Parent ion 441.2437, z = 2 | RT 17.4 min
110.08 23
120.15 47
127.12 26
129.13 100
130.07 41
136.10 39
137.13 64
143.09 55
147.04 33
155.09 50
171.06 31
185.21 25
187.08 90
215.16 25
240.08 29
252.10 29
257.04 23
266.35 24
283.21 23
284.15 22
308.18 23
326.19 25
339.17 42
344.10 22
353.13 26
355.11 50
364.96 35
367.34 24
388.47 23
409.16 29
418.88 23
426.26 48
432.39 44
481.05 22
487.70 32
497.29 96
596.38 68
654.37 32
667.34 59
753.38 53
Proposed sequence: EGVVAAAEK(+8.01)
P(correct): 99%
Modified residues: a heavy SILAC label on K9 | Calculated mass: 880.4745 Da | Error: -1.9 ppm | Explained intensity: 36% | Bond coverage: 7 of 8 | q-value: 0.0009 | Precursor neutral mass: 880.473 Da
Peak annotations:
* 155.09 = y(1)
* 284.15 = y(2)
* 355.11 = y(3)
* 426.26 = y(4)
* 497.29 = y(5)
* 596.38 = y(6)
* 187.08 = b(2)
* 137.13 = y(1)-18
* 409.16 = y(4)-17
* 432.39 = precursor-18^2

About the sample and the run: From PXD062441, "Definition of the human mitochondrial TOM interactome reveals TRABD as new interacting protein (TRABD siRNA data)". Species of origin: Homo sapiens. The sample: strain: HEK293 Flp-In T-REx; material: whole cell lysate; medium: SILAC DMEM high glucose with 10% dialyzed FBS; time: 72 h after siRNA transfection; silac mix: TRABD siRNA versus non-targeting siRNA. The peptides come from proteins digested with trypsin. Instrument: Orbitrap Ascend (fragmentation by HCD). The fragment scans are low resolution (about ±0.5 m/z).